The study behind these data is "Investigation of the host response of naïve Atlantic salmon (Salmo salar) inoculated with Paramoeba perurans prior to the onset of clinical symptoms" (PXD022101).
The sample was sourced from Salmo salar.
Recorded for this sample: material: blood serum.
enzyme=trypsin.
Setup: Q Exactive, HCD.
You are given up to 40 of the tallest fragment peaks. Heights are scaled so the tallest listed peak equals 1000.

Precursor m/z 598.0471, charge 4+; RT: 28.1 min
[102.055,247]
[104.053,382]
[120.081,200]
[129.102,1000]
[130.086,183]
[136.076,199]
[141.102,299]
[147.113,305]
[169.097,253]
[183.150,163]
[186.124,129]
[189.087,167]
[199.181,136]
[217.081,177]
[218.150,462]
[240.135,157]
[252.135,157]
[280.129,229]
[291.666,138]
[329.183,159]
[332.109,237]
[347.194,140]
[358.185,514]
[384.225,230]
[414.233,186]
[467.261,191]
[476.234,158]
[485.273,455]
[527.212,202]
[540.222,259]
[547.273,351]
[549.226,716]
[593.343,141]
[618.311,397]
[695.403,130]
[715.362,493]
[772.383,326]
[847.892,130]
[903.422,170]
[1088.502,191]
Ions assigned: 102.055 imm. E, 104.053 imm. M, 120.081 imm. F, 129.102 y(1)-H2O, 130.086 y(1)-NH3, 141.102 internal AP-CO, 147.113 y(1), 169.097 internal AP, 186.124 internal KG, 189.087 internal SE-CO, 217.081 internal SE, 218.150 y(2), 240.135 internal PAA, 291.666 b(5) 2+, 329.183 y(3)-H2O, 332.109 internal SED, 347.194 y(3), 358.185 y(7) 2+, 414.233 b(3), 467.261 b(4)-H2O, 476.234 y(4), 485.273 b(4), 547.273 y(5), 618.311 y(6), 695.403 b(6), 715.362 y(7), 772.383 y(8), 847.892 y(16) 2+, 903.422 y(9), 1088.502 y(11)
Possible identities:
1. (cam)-EKVAPLSEDFKGQMGPAAEEAK: 0.45
2. EK(cam)VAPLSEDFKGQMGPAAEEAK: 0.25
Neutral mass: 2388.159 Da